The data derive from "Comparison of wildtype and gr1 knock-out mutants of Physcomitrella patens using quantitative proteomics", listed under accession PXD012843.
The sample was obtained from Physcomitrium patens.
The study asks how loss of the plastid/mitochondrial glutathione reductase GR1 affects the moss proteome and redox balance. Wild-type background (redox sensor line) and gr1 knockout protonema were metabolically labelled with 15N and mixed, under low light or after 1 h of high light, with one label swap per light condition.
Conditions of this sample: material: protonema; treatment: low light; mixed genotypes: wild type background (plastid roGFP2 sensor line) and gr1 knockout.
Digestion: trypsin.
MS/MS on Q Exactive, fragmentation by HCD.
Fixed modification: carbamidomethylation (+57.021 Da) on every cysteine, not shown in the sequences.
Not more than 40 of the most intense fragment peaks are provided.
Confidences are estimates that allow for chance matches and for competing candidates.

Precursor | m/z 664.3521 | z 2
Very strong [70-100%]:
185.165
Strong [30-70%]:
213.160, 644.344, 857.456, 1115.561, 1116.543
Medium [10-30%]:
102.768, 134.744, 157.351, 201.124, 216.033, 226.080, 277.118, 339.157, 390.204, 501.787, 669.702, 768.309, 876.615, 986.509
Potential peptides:
#1 LVEENVNNQLR	highly likely
Modified residues: none
Formula: C55H94N18O20
Monoisotopic mass: 1326.6892 Da
Precursor error: +0.4 ppm
Explained intensity: 61%
Cleavages seen: 4 of 10
Precursor neutral mass: 1326.690 Da
Order not fixed by the main ion series: L1-V2, N5-V6, N7-R11
What each peak is:
| m/z | ion |
|---|---|
| 185.165 | a(2) |
| 213.160 | b(2) |
| 644.344 | y(5) |
| 857.456 | y(7) |
| 986.509 | y(8) |
| 1115.561 | y(9) |